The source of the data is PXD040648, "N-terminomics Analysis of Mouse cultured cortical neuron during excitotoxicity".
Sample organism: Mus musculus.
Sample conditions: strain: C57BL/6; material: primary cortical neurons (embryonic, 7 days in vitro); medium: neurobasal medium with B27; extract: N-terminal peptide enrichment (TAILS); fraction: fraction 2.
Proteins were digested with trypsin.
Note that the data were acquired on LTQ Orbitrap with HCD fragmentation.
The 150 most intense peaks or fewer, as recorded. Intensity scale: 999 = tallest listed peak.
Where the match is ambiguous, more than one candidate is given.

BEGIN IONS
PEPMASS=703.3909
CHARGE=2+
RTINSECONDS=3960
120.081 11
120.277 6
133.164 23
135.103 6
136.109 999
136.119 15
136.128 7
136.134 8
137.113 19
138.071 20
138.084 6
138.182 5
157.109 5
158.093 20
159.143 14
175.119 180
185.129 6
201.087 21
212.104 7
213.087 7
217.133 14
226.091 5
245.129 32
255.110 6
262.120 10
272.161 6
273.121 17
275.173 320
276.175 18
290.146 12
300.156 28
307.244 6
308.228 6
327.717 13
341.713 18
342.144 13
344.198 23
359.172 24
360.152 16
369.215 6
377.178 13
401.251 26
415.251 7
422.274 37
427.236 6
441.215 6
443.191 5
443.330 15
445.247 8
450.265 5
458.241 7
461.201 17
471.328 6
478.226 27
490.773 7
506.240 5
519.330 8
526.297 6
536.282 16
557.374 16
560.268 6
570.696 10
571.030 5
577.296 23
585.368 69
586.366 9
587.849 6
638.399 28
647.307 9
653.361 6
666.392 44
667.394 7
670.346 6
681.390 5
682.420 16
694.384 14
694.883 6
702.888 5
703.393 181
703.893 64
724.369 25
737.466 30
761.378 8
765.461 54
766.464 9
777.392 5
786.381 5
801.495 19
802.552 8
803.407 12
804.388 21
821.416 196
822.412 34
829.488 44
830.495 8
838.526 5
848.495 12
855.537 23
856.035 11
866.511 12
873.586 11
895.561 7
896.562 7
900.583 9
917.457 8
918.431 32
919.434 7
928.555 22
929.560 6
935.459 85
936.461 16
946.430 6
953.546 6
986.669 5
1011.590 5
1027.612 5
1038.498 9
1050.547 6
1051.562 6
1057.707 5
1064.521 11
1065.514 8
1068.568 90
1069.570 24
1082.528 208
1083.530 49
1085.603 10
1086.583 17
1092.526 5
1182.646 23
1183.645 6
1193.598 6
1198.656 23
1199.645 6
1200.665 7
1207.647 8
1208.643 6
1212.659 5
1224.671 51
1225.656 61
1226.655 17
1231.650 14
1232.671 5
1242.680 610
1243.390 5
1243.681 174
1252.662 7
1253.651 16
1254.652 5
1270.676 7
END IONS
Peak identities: y1 +R at 175.119; y2 +D at 290.146; y3 +S at 377.178; y4 +T at 478.226; y5 +V at 577.296; y6 +F at 724.369; y7 +P at 821.416; y8 +N at 935.459; y9 +F at 1082.528; y10 +K[Dimethyl:2H(4)] at 1242.680; b3 +[Dimethyl:2H(4)]-MK[Dimethyl:2H(4)]F at 471.328; b4 +N at 585.368; b5 +P at 682.420; b5²⁺ at 341.713; b6 +F at 829.488; b6²⁺ at 415.251; b7 +V at 928.555; y1-H2O at 157.109; y1-NH3 at 158.093; y2-NH3 at 273.121; y3-NH3 at 360.152; y4-NH3 at 461.201; y5-NH3 at 560.268; y7-H2O at 803.407; y7-NH3 at 804.388; y8-NH3 at 918.431; y9-H2O at 1064.521; y10-H2O at 1224.671; y10-NH3 at 1225.656; b8-H2O at 1011.590; a1 at 136.109; a3 at 443.330; a4 at 557.374; a6 at 801.495; parent-H2O²⁺ at 694.384; parent²⁺ at 703.393; NP internal at 212.104; PF-CO internal at 217.133; PF internal at 245.129; FN internal at 262.120; K[Dimethyl:2H(4)]F internal at 308.228; PFV internal at 344.198; FNP internal at 359.172; PFVT internal at 445.247; NPFV internal at 458.241; FNPF internal at 506.240; PFVTSD internal at 647.307; imm(F) at 120.081; b4 13C at 586.366; parent-H2O²⁺ 13C at 694.883; parent²⁺ 13C at 703.893; y7 13C at 822.412; b6 13C at 830.495; y8-NH3 13C at 919.434; b7 13C at 929.560; y8 13C at 936.461; y9 13C at 1083.530; y10-NH3 13C at 1226.655; y10 13C at 1243.681
Peptide: [Dimethyl:2H(4)]-MK[Dimethyl:2H(4)]FNPFVTSDR - 0.90
Formula: C64H92[2H]8N16O17S | Precursor error: -0.2 ppm | Explained intensity: 72% | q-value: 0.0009 | Protein: Large ribosomal subunit protein uL24 (Rpl26, P61255) | Location: 1-11 | Precursor neutral mass: 1404.767 Da | Residues whose order the peaks leave open: none